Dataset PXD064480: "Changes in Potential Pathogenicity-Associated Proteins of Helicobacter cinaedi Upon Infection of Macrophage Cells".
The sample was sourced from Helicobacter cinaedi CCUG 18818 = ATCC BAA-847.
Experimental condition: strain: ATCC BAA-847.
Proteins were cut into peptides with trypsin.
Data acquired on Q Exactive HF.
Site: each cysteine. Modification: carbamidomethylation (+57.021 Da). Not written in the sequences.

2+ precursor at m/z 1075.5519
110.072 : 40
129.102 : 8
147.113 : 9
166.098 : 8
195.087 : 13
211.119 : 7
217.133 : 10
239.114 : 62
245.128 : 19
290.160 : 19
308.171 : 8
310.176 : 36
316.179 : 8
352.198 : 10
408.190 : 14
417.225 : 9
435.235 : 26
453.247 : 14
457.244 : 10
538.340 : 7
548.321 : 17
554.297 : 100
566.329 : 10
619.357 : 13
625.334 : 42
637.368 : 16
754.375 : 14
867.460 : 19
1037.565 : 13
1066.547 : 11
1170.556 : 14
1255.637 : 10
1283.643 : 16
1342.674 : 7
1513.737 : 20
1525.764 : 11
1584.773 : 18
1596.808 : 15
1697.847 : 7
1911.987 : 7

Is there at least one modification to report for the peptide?
No modification to report.

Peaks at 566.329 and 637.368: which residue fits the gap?
The observed gap, 71.039, agrees with the residue mass of alanine (A), 71.037.

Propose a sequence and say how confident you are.
HTLTLAGNSSMGILEAPFYK (0.99)

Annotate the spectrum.
147.11 y1+
310.18 y2+
457.24 y3+
554.30 y4+
625.33 y5+
754.38 y6+
867.46 y7+
1037.57 y9+
1255.64 y11+
1342.67 y12+
1513.74 y14+
1584.77 y15+
1697.85 y16+
1911.99 y18+
239.11 b2+
352.20 b3+
453.25 b4+
566.33 b5+
637.37 b6+
1170.56 b12+
1283.64 b13+
1525.76 b15+
1596.81 b16+
129.10 y1-H2O+
435.24 b4-H2O+
548.32 b5-H2O+
619.36 b6-H2O+
211.12 a2+
1066.55 prec-H2O++
217.13 int. PF-CO
245.13 int. PF
408.19 int. PFY
110.07 imm. H

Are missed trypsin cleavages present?
No.